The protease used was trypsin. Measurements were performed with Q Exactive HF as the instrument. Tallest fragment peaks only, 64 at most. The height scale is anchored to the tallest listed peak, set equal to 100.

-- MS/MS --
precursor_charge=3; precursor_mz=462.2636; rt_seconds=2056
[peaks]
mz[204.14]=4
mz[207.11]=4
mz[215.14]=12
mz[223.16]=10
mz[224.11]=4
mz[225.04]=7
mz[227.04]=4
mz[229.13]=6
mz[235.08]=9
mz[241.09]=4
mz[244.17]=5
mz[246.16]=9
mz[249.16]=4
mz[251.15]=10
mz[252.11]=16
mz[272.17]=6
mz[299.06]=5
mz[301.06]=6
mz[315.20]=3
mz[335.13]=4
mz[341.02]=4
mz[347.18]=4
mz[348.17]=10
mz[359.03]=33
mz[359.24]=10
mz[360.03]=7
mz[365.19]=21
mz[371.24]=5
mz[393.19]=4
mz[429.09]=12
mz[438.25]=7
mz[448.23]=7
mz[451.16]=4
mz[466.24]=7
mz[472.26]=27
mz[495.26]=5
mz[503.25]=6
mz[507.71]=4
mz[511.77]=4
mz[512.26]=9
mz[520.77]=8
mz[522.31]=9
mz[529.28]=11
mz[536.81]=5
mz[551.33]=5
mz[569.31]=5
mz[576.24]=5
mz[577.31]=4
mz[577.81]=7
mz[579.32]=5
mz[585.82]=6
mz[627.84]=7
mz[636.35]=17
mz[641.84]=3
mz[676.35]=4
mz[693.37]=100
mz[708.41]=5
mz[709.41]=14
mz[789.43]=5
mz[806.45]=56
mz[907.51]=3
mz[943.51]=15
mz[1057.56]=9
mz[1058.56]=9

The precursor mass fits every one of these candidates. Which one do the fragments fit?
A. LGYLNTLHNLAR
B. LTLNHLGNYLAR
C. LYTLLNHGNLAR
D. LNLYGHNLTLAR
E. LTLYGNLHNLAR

Answer: B
b and y ions that find a matching peak: 3 for A, 13 for B, 3 for C, 4 for D and 7 for E.

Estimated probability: 99%
Assignments: y2 +AR (246.16); y3 +L (359.24); y4 +Y (522.31); y5 +N (636.35); y6 +G (693.37); y7 +L (806.45); y8 +H (943.51); y8^2 (472.26); y9 +N (1057.56); y9^2 (529.28); y10^2 +L (585.82); b2 +LT (215.14); b5 +LNH (579.32); y2-17 (229.13); y6-17 (676.35); y7-17 (789.43); y9-17^2 (520.77); y10-17^2 (577.31); y11-17^2 (627.84); a5 (551.33); internal-HL-28 (223.16); internal-NH-28 (224.11); internal-HL (251.15); internal-NH (252.11); internal-GNY (335.13); internal-LNH (365.19); internal-TLNH (466.24); y9 13C (1058.56)